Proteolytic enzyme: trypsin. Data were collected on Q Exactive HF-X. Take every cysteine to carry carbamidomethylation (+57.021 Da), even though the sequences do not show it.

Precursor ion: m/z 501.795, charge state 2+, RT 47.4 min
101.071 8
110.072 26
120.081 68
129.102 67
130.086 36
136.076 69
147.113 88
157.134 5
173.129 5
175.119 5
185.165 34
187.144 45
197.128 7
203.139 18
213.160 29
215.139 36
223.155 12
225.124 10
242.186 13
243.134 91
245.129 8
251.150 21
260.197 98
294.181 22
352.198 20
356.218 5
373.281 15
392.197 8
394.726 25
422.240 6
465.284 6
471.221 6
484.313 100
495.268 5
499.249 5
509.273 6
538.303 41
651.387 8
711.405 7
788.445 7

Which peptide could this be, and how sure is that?
TIHLPFFK, near certain

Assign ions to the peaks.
{"imm(H)": 110.072, "imm(F)": 120.081, "y(1)-H2O": 129.102, "y(1)-NH3": 130.086, "y(1)": 147.113, "a(2)": 187.144, "b(2)-H2O": 197.128, "b(2)": 215.139, "y(2)": 294.181, "b(3)": 352.198, "internal PFF": 392.197, "y(6) 2+": 394.726, "b(4)": 465.284, "internal HLPF": 495.268, "y(4)": 538.303, "y(5)": 651.387, "y(6)": 788.445}

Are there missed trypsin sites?
No missed sites.

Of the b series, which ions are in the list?
b2, b3 and b4.